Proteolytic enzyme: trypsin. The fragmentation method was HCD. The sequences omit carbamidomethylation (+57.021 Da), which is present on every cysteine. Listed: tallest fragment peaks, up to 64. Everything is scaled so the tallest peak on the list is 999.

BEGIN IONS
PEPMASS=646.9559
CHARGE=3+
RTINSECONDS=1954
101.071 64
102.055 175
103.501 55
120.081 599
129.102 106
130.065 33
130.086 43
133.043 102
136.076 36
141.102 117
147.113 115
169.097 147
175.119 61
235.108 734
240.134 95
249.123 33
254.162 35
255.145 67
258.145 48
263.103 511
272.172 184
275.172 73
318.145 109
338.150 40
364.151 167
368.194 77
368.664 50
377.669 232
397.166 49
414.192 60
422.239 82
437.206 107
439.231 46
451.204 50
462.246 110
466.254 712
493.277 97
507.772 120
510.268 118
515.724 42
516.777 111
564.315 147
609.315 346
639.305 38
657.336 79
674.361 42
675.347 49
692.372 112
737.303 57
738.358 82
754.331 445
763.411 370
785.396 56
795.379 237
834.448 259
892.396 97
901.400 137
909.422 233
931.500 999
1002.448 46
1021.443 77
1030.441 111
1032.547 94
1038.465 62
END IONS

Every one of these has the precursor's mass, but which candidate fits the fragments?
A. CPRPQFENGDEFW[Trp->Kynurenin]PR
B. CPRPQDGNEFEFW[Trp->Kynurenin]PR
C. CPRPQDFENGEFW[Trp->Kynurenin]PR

Best fit: C
Matched b and y ions per candidate: 7 for A, 9 for B and 16 for C.

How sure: 90%
Explained peaks: y1 (175.119) | y2 (272.172) | y3 (462.246) | y4 (609.315) | y5 (738.358) | y6 (795.379) | y7 (909.422) | y8 (1038.465) | b3 (414.192) | b5 (639.305) | b6 (754.331) | b6^2 (377.669) | b7 (901.400) | b7^2 (451.204) | b8 (1030.441) | b8^2 (515.724) | y2-18 (254.162) | y2-17 (255.145) | y7-17 (892.396) | y8-17 (1021.443) | b3-17 (397.166) | b6-17 (737.303) | b6-18^2 (368.664) | a1 (133.043) | a8 (1002.448) | Imm-Q (101.071) | Imm-E (102.055) | Imm-F (120.081)